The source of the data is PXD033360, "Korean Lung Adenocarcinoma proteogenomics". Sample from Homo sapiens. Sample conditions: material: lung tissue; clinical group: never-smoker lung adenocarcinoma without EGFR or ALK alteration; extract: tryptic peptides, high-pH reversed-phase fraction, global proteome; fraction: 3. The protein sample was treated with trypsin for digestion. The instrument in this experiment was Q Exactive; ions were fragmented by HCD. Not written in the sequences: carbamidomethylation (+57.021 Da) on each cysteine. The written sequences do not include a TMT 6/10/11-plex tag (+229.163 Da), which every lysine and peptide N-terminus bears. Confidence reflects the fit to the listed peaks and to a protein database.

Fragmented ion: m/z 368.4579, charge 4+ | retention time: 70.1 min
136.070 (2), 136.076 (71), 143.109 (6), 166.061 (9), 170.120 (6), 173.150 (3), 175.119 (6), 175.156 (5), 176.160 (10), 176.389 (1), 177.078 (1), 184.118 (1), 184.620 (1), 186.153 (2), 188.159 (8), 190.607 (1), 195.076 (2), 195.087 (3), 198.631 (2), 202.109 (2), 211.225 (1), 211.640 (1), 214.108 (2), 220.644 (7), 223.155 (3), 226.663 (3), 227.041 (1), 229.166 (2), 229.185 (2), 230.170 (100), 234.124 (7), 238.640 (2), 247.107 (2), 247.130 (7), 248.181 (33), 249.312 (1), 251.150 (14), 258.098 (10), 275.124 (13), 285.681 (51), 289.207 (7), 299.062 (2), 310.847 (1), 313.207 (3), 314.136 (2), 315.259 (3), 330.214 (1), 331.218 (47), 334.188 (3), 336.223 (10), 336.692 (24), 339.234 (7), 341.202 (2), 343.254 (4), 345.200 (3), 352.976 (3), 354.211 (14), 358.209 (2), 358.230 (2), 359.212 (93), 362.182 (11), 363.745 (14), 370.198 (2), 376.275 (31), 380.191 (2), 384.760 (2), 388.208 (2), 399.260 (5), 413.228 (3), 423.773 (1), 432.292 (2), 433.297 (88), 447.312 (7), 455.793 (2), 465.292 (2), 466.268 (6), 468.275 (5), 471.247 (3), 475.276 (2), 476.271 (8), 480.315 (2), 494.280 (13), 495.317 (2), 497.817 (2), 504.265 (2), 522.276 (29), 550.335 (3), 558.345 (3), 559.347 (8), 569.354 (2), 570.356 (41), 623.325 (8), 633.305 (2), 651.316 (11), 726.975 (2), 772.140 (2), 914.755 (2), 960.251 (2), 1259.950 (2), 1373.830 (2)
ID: EYEIHHGK (prob. 0.99)
Intensity explained: 68% | Bond coverage: 7 of 7 | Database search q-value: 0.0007 | Source protein: DnaJ homolog subfamily C member 10 (DNAJC10, Q8IXB1) | Location: 430-437 | Species: Homo sapiens
Fragment ions: 136.076 is Imm-Y, 195.087 is HG internal, 223.155 is IH-CO internal, 230.170 is cleaved tag, 247.130 is HH-CO internal, 251.150 is IH internal, 275.124 is HH internal, 285.681 is y3(2+), 331.218 is a1, 354.211 is y4(2+), 359.212 is b1, 362.182 is EIH-H2O internal, 376.275 is y1, 380.191 is EIH internal, 388.208 is IHH internal, 433.297 is y2, 466.268 is y6-H2O(2+), 475.276 is y6(2+), 494.280 is a2, 504.265 is b2-H2O, 522.276 is b2, 570.356 is y3, 623.325 is a3, 633.305 is b3-H2O, 651.316 is b3